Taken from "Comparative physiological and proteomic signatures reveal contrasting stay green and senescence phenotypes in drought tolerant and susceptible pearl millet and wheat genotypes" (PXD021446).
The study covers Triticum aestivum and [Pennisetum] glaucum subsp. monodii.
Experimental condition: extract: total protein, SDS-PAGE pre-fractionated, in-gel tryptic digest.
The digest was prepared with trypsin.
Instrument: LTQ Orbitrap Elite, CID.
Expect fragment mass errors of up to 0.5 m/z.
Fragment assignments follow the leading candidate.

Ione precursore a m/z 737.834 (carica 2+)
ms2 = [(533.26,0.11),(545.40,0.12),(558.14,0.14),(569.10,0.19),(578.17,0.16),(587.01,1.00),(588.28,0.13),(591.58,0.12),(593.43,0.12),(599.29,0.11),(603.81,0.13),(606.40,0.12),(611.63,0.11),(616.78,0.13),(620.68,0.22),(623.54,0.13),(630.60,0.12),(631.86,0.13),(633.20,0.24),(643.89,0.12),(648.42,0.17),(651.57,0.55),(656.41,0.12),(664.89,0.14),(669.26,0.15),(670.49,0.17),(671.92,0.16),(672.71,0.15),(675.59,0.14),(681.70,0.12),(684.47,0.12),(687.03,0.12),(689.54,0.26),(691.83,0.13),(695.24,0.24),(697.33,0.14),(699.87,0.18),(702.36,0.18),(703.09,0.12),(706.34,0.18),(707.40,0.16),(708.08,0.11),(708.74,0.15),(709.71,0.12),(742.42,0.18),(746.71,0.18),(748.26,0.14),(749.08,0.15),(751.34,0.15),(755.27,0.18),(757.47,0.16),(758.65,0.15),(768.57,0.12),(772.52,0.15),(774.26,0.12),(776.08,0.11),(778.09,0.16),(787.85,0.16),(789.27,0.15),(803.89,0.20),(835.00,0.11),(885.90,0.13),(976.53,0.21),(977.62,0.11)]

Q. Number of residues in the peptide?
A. Length: 16 residues.

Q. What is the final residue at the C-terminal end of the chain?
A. The residue is arginine (R).

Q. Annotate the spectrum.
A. 976.53 is y12, 587.01 is y14++, 651.57 is y15++, 670.49 is b7, 977.62 is y12 iso1

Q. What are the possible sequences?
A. (+42.01)-MEPVGGGGGASSAAER (firm)

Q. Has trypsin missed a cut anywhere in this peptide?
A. The peptide contains none.

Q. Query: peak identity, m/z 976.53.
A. Ion y12 is the peak at m/z 976.53: the last 12 residues (GGGGGASSAAER), charge 1+.

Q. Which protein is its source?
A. Protein RER1 (LOC123156565, A0A1D6SBT2, Triticum aestivum), residues 1 to 16 (not unique: other genes encoding it, 1).